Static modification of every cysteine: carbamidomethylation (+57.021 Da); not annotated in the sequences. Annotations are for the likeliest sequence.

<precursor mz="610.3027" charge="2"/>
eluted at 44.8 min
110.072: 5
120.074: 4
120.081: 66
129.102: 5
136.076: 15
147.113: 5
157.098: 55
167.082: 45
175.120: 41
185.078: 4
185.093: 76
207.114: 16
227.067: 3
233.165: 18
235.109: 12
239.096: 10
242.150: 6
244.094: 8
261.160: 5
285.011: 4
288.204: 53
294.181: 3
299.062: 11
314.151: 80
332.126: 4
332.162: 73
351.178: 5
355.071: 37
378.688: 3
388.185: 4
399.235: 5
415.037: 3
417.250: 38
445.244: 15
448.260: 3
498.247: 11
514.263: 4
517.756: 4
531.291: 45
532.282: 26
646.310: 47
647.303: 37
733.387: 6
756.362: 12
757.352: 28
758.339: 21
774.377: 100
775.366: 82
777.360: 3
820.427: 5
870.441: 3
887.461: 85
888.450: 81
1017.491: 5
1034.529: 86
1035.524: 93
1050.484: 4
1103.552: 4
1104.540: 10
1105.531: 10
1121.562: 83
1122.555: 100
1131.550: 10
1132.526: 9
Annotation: 120.08 immonium F, 157.10 a2, 167.08 b2-H2O, 175.12 y1, 185.09 b2, 207.11 internal SF-CO, 233.17 internal FL-CO, 235.11 internal SF, 242.15 internal LQ, 244.09 internal QD, 261.16 internal FL, 288.20 y2, 314.15 b3-H2O, 332.16 b3, 388.19 y6 2+, 399.24 y3-H2O, 417.25 y3, 445.24 b4, 514.26 y4-H2O, 532.28 y4, 647.30 y5, 757.35 y6-H2O, 758.34 y6-NH3, 775.37 y6, 870.44 y7-H2O, 888.45 y7, 1017.49 y8-H2O, 1035.52 y8, 1104.54 y9-H2O, 1105.53 y9-NH3, 1122.56 y9
ID: PSFLQDN[Deamidated]ELR - 85% or PSFLQDNELR picked at isotope +1 - 10% or PSFLQ[Deamidated]DNELR - 5%
Modified residues: deamidation on N7; Theoretical neutral mass: 1218.5881 Da; Matched intensity: 64%; Bond coverage: 9 of 9; Protein match: Basic helix-loop-helix ARNT-like protein 2 (BMAL2, Q8WYA1); Measured neutral mass: 1218.591 Da

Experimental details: Organism: Homo sapiens. The digesting enzyme was trypsin. Fragmentation used: HCD.